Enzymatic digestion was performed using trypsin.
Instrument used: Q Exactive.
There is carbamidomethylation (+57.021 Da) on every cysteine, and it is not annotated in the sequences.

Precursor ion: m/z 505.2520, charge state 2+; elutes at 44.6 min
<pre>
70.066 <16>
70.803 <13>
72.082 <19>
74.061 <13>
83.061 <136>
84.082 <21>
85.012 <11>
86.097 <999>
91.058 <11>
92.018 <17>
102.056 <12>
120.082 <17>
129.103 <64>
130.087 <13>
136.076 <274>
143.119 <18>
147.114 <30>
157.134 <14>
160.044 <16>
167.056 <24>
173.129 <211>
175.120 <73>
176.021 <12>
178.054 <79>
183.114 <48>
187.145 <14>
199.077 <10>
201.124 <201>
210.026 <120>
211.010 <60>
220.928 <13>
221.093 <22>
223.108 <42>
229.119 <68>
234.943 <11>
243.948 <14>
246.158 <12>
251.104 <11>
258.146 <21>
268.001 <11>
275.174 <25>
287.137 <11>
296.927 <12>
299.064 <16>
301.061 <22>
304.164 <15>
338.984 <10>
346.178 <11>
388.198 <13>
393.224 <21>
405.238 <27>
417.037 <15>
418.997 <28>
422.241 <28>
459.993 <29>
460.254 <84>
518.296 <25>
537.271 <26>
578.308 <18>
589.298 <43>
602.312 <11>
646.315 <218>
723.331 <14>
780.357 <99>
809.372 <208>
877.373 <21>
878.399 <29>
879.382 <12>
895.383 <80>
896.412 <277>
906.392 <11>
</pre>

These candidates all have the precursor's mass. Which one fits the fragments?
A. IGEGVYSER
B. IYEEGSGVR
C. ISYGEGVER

Choice C, ISYGEGVER.

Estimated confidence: 0.99
Identified fragments: 175.120 y1 | 304.164 y2 | 460.254 y4 | 589.298 y5 | 646.315 y6 | 896.412 y8 | 201.124 b2 | 287.137 y2-NH3 | 878.399 y8-H2O | 879.382 y8-NH3 | 183.114 b2-H2O | 346.178 b3-H2O | 173.129 a2 | 221.093 int(YG) | 223.108 int(SY-CO) | 229.119 int(VE) | 251.104 int(SY) | 72.082 V immonium | 86.097 L/I immonium | 102.056 E immonium | 136.076 Y immonium